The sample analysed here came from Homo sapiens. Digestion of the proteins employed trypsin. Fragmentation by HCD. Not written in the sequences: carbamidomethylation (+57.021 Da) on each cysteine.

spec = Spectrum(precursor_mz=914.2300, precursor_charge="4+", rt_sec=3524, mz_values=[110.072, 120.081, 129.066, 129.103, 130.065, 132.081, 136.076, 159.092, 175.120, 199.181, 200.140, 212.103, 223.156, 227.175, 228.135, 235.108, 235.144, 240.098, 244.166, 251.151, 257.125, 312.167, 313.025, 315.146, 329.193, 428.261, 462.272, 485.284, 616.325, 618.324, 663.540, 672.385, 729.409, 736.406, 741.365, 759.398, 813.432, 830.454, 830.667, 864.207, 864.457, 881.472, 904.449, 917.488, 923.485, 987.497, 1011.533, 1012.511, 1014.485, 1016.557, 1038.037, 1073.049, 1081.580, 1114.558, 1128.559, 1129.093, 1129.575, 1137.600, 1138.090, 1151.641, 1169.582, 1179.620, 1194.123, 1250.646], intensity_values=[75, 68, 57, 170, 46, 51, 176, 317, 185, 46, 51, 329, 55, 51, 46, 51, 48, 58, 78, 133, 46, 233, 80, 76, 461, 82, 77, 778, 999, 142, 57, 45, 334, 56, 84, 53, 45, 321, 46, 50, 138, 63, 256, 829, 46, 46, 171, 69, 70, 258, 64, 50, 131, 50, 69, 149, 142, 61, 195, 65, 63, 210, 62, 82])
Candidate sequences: {"EAPNPIHLTVDTSLQNGRMSIKAYVSTLMGVPGR isolated at M+1": "fairly high, 85%", "EAPNPIHLTVDTSLQN(deam)GRMSIKAYVSTLMGVPGR": "very low, 5%"}
Modifications: none; Molecular formula: C158H262N46O49S2; Calculated mass: 3651.8865 Da; Share of listed intensity explained: 66%; Bond coverage: 12 of 33; Species: Homo sapiens; Stretches of unproven order: E1-I21, P32-G33
Labelled peaks for the leading candidate:
m/z 175.120: y1
m/z 329.193: y3
m/z 428.261: y4
m/z 485.284: y5
m/z 616.325: y6
m/z 729.409: y7
m/z 830.454: y8
m/z 917.488: y9
m/z 1016.557: y10
m/z 1179.620: y11
m/z 1250.646: y12
m/z 1138.090: b21²⁺
m/z 312.167: y3-NH3
m/z 813.432: y8-NH3
m/z 741.365: b7-H2O
m/z 1129.575: b21-NH3²⁺
m/z 200.140: internal KA
m/z 212.103: internal PN
m/z 223.156: internal IH-CO
m/z 235.108: internal AY
m/z 251.151: internal IH
m/z 462.272: internal KAYV
m/z 672.385: internal PNPIHL
m/z 110.072: imm H
m/z 136.076: imm Y